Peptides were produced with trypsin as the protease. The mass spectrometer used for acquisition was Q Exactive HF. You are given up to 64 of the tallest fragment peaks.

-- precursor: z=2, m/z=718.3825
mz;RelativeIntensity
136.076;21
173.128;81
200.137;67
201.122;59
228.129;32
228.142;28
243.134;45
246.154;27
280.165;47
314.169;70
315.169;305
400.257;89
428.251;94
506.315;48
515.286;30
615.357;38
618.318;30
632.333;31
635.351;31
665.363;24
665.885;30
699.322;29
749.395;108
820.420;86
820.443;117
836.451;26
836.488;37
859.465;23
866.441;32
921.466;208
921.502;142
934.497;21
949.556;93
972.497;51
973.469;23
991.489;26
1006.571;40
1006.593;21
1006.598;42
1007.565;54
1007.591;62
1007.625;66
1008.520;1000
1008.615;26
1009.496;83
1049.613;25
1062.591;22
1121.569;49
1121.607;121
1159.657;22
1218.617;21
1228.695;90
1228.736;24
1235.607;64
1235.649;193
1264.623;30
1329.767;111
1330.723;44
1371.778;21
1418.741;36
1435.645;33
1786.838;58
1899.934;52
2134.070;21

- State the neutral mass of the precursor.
  Result 1434.750 Da; calc: (m/z − 1.00728) × 2.

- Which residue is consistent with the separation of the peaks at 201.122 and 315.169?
  Measured gap 114.047 versus residue mass 114.043: a match to asparagine (N).

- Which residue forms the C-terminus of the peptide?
  The residue is arginine (R).

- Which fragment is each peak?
  173.128 a2
201.122 b2
246.154 y2
315.169 b3
400.257 a4
428.251 b4
506.315 y4
515.286 b5
618.318 y11++
635.351 y5
749.395 y6
820.443 y7
921.466 y8
991.489 y9-NH3
1008.520 y9
1121.607 y10
1218.617 y11-NH3
1235.649 y11

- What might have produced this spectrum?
  * TVNLSTANEFIAR, 0.99

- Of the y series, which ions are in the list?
  y2, y4, y5, y6, y7, y8, y9, y10 and y11.

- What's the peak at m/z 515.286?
  m/z 515.286 corresponds to b5, i.e. the first 5 residues (TVNLS), charge 1+.

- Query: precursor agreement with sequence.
  The calculated m/z is 718.3806, so the error is +2.6 ppm.

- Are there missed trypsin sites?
  No, none.